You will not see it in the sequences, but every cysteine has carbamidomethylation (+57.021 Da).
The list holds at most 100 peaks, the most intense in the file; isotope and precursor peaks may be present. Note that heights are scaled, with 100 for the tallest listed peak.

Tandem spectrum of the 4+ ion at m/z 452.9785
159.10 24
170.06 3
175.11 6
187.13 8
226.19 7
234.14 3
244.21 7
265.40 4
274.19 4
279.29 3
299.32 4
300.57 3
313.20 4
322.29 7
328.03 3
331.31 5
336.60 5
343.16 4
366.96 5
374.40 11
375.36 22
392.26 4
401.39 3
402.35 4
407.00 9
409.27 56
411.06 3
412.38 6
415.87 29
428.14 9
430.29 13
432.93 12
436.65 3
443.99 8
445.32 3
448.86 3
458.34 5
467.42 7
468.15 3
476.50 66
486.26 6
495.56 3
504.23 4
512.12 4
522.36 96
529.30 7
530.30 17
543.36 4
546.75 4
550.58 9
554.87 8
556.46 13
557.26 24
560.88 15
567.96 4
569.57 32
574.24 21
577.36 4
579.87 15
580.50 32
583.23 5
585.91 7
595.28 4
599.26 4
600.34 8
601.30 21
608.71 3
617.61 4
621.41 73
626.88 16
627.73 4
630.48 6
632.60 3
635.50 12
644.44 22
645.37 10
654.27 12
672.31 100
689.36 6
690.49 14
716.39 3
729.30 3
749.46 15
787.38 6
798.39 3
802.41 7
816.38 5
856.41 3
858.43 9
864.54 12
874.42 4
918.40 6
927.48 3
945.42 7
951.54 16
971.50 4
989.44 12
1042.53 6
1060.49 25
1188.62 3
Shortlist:
#1 AAREEDWSDKVLSFR (almost certain, 99%)
Formula: C79H121N23O26
Calculated mass: 1807.8853 Da
Precursor error: -0.2 ppm
Cleavages seen: 13 of 14
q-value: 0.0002
Residues whose order the peaks leave open: none
Peak assignments: 159.10 imm(W), 175.11 y1, 299.32 b3, 322.29 y2, 375.36 y6++, 392.26 y3-NH3, 409.27 y3, 428.14 b4, 432.93 y7++, 476.50 y8++, 522.36 y4, 556.46 y13+++, 557.26 b5, 569.57 y9++, 621.41 y5, 626.88 y10++, 635.50 b11-H2O++, 644.44 b11++, 654.27 b6-H2O, 672.31 b6, 749.46 y6, 858.43 b7, 864.54 y7, 945.42 b8, 951.54 y8, 1060.49 b9, 1188.62 b10

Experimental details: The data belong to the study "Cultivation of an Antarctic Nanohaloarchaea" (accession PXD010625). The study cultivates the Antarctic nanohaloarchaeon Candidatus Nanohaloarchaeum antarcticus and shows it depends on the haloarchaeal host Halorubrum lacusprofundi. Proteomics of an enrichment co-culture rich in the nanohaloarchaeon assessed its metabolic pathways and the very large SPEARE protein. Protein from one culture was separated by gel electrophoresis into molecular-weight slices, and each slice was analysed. The sample: run type: fraction series; organism: Candidatus Nanohaloarchaeum antarcticus with Halorubrum lacusprofundi (enrichment co-culture); material: cells (whole cell protein extract); extract: SDS-PAGE gel slice, in-gel trypsin digest; fraction: gel slice below 52 kDa. Enzyme used for proteolysis: trypsin. Data were collected on Orbitrap Fusion Lumos. Fragment masses are of low resolution, good to about 0.5 m/z.